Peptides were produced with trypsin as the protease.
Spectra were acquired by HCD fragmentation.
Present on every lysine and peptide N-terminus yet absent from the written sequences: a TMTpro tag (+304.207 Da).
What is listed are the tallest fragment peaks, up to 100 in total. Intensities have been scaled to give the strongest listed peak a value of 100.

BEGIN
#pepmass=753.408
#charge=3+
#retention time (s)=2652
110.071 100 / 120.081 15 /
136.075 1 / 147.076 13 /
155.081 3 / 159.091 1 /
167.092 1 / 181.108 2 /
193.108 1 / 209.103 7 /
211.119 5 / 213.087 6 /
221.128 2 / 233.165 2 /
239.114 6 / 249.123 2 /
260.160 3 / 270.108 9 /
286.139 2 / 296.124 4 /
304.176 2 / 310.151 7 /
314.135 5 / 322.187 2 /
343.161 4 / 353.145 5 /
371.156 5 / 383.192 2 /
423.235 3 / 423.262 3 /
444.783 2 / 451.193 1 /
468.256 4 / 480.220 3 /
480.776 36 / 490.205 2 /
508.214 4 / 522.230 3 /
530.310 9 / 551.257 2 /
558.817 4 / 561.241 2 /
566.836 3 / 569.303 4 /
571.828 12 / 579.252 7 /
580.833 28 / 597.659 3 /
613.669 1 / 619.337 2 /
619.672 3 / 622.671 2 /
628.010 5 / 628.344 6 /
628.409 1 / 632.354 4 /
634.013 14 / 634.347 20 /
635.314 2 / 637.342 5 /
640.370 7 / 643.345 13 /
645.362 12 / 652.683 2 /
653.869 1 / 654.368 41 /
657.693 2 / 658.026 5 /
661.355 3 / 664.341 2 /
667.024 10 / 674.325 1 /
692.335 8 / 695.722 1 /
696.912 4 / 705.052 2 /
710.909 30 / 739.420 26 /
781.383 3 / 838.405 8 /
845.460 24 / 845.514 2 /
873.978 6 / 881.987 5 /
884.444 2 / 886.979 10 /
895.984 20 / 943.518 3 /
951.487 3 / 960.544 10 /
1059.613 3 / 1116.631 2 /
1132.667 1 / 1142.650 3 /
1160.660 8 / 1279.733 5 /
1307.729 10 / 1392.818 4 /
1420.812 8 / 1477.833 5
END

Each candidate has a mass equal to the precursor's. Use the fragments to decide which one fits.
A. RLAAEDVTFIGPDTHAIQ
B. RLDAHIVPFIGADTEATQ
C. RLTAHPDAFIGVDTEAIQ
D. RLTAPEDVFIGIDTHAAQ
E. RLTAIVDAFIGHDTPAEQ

A
Tally of matched b and y ions: 23 for A, 1 for B, 2 for C, 1 for D and 1 for E.

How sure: 0.99
Peak identities:
| m/z | ion |
|---|---|
| 147.08 | y1 |
| 260.16 | y2 |
| 468.26 | y4 |
| 569.30 | y5 |
| 781.38 | y7 |
| 838.41 | y8 |
| 951.49 | y9 |
| 845.51 | b5 |
| 423.26 | b5(2+) |
| 960.54 | b6 |
| 480.78 | b6(2+) |
| 1059.61 | b7 |
| 530.31 | b7(2+) |
| 1160.66 | b8 |
| 580.83 | b8(2+) |
| 1307.73 | b9 |
| 654.37 | b9(2+) |
| 1420.81 | b10 |
| 710.91 | b10(2+) |
| 1477.83 | b11 |
| 739.42 | b11(2+) |
| 845.46 | b13(2+) |
| 895.98 | b14(2+) |
| 628.41 | b3-NH3 |
| 943.52 | b6-NH3 |
| 1142.65 | b8-H2O |
| 571.83 | b8-H2O(2+) |
| 645.36 | b9-H2O(2+) |
| 886.98 | b14-H2O(2+) |
| 1132.67 | a8 |
| 1279.73 | a9 |
| 1392.82 | a10 |
| 155.08 | int. GP |
| 181.11 | int. HA-CO |
| 209.10 | int. HA |
| 211.12 | int. TH-CO |
| 213.09 | int. PD |
| 221.13 | int. TF-CO |
| 239.11 | int. TH |
| 249.12 | int. TF |
| 270.11 | int. GPD |
| 296.12 | int. PDT-H2O |
| 310.15 | int. THA |
| 314.14 | int. PDT |
| 322.19 | int. HAI |
| 371.16 | int. GPDT |
| 383.19 | int. IGPD |
| 423.24 | int. THAI |
| 451.19 | int. PDTH |
| 522.23 | int. PDTHA |
| 635.31 | int. PDTHAI |
| 110.07 | Imm-H |
| 120.08 | Imm-F |